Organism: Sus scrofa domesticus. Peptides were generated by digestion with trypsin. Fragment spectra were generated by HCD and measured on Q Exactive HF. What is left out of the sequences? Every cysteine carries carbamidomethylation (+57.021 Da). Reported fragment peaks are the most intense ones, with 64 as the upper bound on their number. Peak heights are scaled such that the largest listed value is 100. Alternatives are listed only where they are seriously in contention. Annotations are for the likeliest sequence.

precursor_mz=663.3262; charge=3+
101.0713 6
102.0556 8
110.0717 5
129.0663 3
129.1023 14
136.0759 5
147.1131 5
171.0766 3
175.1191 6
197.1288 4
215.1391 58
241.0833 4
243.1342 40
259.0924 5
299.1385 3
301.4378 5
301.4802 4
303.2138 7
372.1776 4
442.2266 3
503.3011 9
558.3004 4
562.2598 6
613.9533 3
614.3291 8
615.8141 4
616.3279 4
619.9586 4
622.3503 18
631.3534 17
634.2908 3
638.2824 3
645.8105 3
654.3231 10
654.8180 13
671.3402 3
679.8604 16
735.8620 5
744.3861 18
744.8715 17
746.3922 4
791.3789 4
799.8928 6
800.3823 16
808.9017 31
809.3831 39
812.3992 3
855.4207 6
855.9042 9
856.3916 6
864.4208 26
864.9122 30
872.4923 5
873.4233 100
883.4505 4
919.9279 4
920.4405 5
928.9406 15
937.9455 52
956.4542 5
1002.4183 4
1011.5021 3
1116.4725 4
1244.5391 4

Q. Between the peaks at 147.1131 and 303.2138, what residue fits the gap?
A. It works out to 156.1007, which fits arginine (R) (residue mass 156.1011).

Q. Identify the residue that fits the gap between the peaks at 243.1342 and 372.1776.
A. Between the peaks lies a gap of 129.0434, matching glutamate (E), for which the residue mass is 129.0426.

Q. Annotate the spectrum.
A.
| m/z | ion |
|---|---|
| 147.1131 | y1 |
| 303.2138 | y2 |
| 631.3534 | y5 |
| 872.4923 | y7 |
| 622.3503 | y10^2 |
| 679.8604 | y11^2 |
| 744.3861 | y12^2 |
| 808.9017 | y13^2 |
| 873.4233 | y14^2 |
| 937.9455 | y15^2 |
| 243.1342 | b2 |
| 372.1776 | b3 |
| 1116.4725 | b9 |
| 1244.5391 | b10 |
| 129.1023 | y1-H2O |
| 614.3291 | y5-NH3 |
| 671.3402 | y11-NH3^2 |
| 735.8620 | y12-NH3^2 |
| 799.8928 | y13-H2O^2 |
| 800.3823 | y13-NH3^2 |
| 864.4208 | y14-H2O^2 |
| 864.9122 | y14-NH3^2 |
| 928.9406 | y15-H2O^2 |
| 215.1391 | a2 |
| 241.0833 | int. EE-H2O |
| 259.0924 | int. EE |
| 442.2266 | int. LQAE |
| 101.0713 | imm. Q |
| 102.0556 | imm. E |

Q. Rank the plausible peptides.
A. LEEEEDRSQQLQAERK (prob. 99%)

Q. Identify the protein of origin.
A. Myosin-11 (A0A480XQF0), residues 961 to 976 (shared; other genes: 20).